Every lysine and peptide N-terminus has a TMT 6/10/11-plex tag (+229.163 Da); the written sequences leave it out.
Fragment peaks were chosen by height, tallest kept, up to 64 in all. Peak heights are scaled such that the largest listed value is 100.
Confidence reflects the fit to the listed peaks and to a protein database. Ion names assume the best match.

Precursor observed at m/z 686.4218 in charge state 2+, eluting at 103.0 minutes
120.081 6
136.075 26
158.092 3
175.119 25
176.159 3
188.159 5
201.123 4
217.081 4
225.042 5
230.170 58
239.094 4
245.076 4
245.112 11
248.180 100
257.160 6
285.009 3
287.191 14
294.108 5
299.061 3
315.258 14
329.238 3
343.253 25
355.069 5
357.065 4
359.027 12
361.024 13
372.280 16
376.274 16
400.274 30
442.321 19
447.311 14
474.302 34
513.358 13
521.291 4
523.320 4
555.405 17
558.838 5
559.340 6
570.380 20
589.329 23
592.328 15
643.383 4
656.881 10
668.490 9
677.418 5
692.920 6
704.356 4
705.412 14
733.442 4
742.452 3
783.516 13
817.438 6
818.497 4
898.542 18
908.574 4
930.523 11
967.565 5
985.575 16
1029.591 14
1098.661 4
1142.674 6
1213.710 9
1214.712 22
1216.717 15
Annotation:
m/z 175.119: y1
m/z 474.302: y4
m/z 589.329: y5
m/z 704.356: y6
m/z 817.438: y7
m/z 930.523: y8
m/z 1029.591: y9
m/z 343.253: b1
m/z 442.321: b2
m/z 555.405: b3
m/z 668.490: b4
m/z 783.516: b5
m/z 898.542: b6
m/z 985.575: b7
m/z 1098.661: b8
m/z 158.092: y1-NH3
m/z 257.160: y2-NH3
m/z 967.565: b7-H2O
m/z 315.258: a1
m/z 677.418: prec-H2O^2
m/z 230.170: whole tag
ID: LVLIDDSIVR (very high)
Modifications: only the fixed ones
Theoretical neutral mass: 1370.8336 Da
Explained intensity: 41%
Bonds covered: 9 of 9
Stretches of unproven order: none

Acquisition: Species sampled: Drosophila melanogaster. Sample details: run type: fraction series; strain: w1118; material: thorax (skeletal muscle), male; mixed conditions: age 1 week and 8 weeks; fraction: 2. Protease for the digest: trypsin. The fragmentation method was HCD, and the measurements were made on Orbitrap Fusion.